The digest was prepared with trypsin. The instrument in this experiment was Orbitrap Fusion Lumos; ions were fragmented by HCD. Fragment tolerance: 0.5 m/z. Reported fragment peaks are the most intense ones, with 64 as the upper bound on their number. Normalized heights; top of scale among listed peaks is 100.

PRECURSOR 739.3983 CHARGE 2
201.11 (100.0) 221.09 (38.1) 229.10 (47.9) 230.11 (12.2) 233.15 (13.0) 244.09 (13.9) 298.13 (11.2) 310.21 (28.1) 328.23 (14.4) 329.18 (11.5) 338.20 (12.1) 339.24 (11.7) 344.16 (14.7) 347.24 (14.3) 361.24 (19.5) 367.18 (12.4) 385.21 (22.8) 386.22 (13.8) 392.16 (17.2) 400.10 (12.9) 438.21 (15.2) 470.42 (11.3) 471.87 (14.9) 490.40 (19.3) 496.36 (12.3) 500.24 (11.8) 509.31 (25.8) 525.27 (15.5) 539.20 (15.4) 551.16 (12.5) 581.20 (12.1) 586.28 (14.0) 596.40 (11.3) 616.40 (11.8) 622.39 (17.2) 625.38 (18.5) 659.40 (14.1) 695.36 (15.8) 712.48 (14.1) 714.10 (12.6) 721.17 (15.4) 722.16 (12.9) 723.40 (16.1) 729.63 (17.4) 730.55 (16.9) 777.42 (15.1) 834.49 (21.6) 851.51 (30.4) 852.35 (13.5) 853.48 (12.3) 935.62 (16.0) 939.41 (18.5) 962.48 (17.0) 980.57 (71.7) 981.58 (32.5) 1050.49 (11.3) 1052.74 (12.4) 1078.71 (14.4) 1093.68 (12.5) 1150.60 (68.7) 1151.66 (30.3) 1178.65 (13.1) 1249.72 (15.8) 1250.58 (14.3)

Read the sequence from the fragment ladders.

Precursor at m/z 739.3983 and 2+, hence neutral mass 1476.782 Da.

y ladder from the C-terminus, baseline water + proton = 19.018:
y 438.21: +419.19 = an open gap
y 509.31: +71.10 = A
y 622.39: +113.08 = L/I
y 723.40: +101.01 = T
y 851.51: +128.11 = K/Q
y 980.57: +129.06 = E
y 1093.68: +113.11 = L/I
y 1150.60: +56.92 = G
y 1249.72: +99.12 = V
Intact peptide (MH+) less the final y ion: 228.07 = a mass that would fit D + L/I, or E + V, or M + P, or N + N

b ions: N-terminus first, starting mass one proton (1.007):
b2 229.10: +228.09 = a mass that would fit D + L/I, or E + V, or M + P, or N + N
b3 328.23: +99.13 = V
b4 385.21: +56.98 = G

So far the sequence reads <228.09>VGLE(K/Q)TLA<419.19>, with masses in place of the unread parts. L is written for L/I.

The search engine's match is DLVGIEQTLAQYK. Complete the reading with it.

DL accounts for the 228.09 gap (calc. 228.111).
QYK accounts for the 419.19 gap (calc. 419.217).
Total: 1476.782 Da calculated, 1476.782 Da from the precursor.

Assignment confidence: confident, 99%
Assigned peaks:
438.21 → y3
509.31 → y4
622.39 → y5
723.40 → y6
851.51 → y7
980.57 → y8
1093.68 → y9
1150.60 → y10
1249.72 → y11
625.38 → y11++
229.10 → b2
328.23 → b3
385.21 → b4
834.49 → y7-NH3
962.48 → y8-H2O
367.18 → b4-H2O
201.11 → a2
470.42 → a5
310.21 → y2 or b3-H2O
852.35 → y7 iso1
981.58 → y8 iso1
1151.66 → y10 iso1
1250.58 → y11 iso1